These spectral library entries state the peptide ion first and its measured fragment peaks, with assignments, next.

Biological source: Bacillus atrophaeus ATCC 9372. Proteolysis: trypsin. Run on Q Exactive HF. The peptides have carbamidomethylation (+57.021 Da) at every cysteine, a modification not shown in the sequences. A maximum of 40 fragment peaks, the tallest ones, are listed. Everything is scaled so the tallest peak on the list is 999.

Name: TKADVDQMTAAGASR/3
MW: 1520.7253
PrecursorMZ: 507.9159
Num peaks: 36
110.0719 89
115.0864 88
120.0805 118
126.1697 96
129.1022 860
133.5428 86
145.0971 148
147.1126 150
166.4248 82
175.1182 204 y1
187.1072 221
194.3686 85
230.1490 147 b2
244.0934 128 int(DQ)
245.1249 115 y2-NH3
246.1805 107
314.7880 80
373.1823 98 y4-NH3
390.2093 808 y4
416.2125 106 b4
420.9944 211
461.2455 999 y5
467.7174 114
515.2798 103 b5
531.2893 103
532.2833 713 y6
630.3093 258 b6
633.3295 832 y7
746.3605 112 y8-H2O
758.3666 292 b7
764.3646 199 y8
775.3544 487
886.3993 132
889.4097 132 b8
903.4124 160
959.8802 91
P(correct): 0.99

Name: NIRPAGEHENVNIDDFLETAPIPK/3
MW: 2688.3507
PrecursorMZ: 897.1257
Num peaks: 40
187.1431 538
215.1384 203
227.1020 181
235.1066 253
244.1655 854 y2
331.2205 223
438.2251 243 b8++
454.3009 265 y4
502.7475 395 b9++
525.3389 153 y5
559.7684 999 b10++
595.8055 257
609.3020 531 b11++
609.7960 285
657.8141 185 b12-NH3++
666.3237 565 b12++
722.8661 286 b13++
738.3805 225 b7
755.4266 211 y7
764.3834 213
838.3911 298
875.4392 239 b8
891.1150 172 precursor-H2O+++
891.4490 388 precursor-NH3+++
911.4194 255 b16++
956.9702 160
963.0187 216
963.5203 297
968.4693 233
1032.4852 214 b18++
1074.5016 201 b19-NH3++
1109.5192 154 b20-H2O++
1118.5354 196 b10
1130.5720 249
1131.0509 235
1245.6252 429 y11
1358.7094 177 y12
1472.7516 260 y13
1473.7434 364 y13 isotope
1474.7231 165
P(correct): 0.99

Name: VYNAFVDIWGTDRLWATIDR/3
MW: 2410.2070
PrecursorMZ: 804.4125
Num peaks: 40
171.1482 76
175.1186 447 y1
215.1383 75 int(TI)
233.1649 89
235.1433 666 a2
259.0741 93
261.1590 194
263.1388 306 b2
278.1122 158 int(YN)
360.2274 100
377.1824 250 b3
448.2189 116 b4
515.7925 128 y8++
652.3375 122 y11++
676.3107 81
745.3766 226 y12++
775.3799 103
777.3804 93
801.9243 690 y13++
851.4382 182
859.4319 563 y14++
860.4248 189
908.9706 618 y15++
965.4932 128
969.4690 114
979.4853 113
982.5048 742 y16++
982.7282 72
1018.0214 353 y17++
1018.5209 492 y17++ isotope
1019.5104 146
1066.5210 110 y18-NH3++
1067.5652 88
1075.0432 999 y18++
1150.5703 246
1156.5651 142 y19++
1157.0837 193
1249.6289 142
1347.7383 80
1348.7413 252
P(correct): 0.99

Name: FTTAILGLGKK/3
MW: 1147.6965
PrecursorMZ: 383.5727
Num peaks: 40
84.0816 85 imm K-NH3
86.0967 796 imm L/I
103.0547 31
106.0868 72
110.0716 35
117.0912 45
120.0806 999 imm F
129.1019 238 y1-H2O
130.0863 83 y1-NH3
143.1178 34
145.0969 120 int(TA-CO)
147.1130 93 y1
157.1335 36
173.0917 155 int(TA)
175.1078 50 int(TT-CO)
176.1066 266
185.0923 55 int(TT-H2O)
186.0934 38
186.1228 181 int(GK)
199.1807 36
203.1015 35 int(TT)
221.1281 207 a2
249.1227 46 b2
256.1280 64
286.1761 68 int(TAI)
308.2141 31 y6++
332.1599 53 b3-H2O
332.2275 132 y3
365.8608 31
393.2166 36
403.1981 75 b4-H2O
421.2078 66 b4
445.3132 54 y4
450.7909 36 y9++
474.7942 38
502.3333 405 y5
504.3201 37
615.4185 256 y6
728.4995 158 y7
799.5382 104 y8
P(correct): 0.99